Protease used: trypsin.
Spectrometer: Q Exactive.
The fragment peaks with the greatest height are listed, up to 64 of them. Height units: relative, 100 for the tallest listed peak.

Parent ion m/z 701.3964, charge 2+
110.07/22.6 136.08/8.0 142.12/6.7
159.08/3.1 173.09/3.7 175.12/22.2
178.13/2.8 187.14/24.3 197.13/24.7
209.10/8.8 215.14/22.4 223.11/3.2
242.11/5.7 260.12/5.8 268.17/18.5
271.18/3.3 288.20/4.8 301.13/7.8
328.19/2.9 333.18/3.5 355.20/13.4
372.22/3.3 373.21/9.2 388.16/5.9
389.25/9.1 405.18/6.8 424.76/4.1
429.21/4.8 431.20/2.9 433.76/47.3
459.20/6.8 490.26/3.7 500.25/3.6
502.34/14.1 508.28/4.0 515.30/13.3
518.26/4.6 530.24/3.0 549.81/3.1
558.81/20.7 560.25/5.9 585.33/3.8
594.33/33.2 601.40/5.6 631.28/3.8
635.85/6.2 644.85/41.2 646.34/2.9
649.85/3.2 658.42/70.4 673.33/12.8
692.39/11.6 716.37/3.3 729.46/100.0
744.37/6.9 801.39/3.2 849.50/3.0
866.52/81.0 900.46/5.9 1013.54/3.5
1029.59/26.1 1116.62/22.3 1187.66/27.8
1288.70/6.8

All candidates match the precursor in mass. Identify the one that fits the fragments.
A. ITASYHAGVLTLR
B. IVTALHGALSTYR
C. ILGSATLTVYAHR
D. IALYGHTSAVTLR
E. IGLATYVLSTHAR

A

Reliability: 99%
Fragment ions: 175.12 = y1 +R, 288.20 = y2 +L, 389.25 = y3 +T, 502.34 = y4 +L, 601.40 = y5 +V, 658.42 = y6 +G, 729.46 = y7 +A, 866.52 = y8 +H, 433.76 = y8++, 1029.59 = y9 +Y, 515.30 = y9++, 1116.62 = y10 +S, 558.81 = y10++, 1187.66 = y11 +A, 594.33 = y11++, 1288.70 = y12 +T, 644.85 = y12++, 215.14 = b2 +IT, 373.21 = b4 +AS, 673.33 = b6 +YH, 744.37 = b7 +A, 801.39 = b8 +G, 900.46 = b9 +V, 1013.54 = b10 +L, 271.18 = y2-NH3, 372.22 = y3-NH3, 849.50 = y8-NH3, 424.76 = y8-H2O++, 549.81 = y10-H2O++, 585.33 = y11-H2O++, 635.85 = y12-H2O++, 197.13 = b2-H2O, 268.17 = b3-H2O, 355.20 = b4-H2O, 518.26 = b5-H2O, 187.14 = a2, 716.37 = a7, 692.39 = prec-H2O++, 159.08 = internal AS, 173.09 = internal TA, 209.10 = internal HA, 242.11 = internal TAS-H2O, 260.12 = internal TAS, 301.13 = internal YH, 388.16 = internal SYH, 459.20 = internal ASYH, 110.07 = imm(H), 136.08 = imm(Y)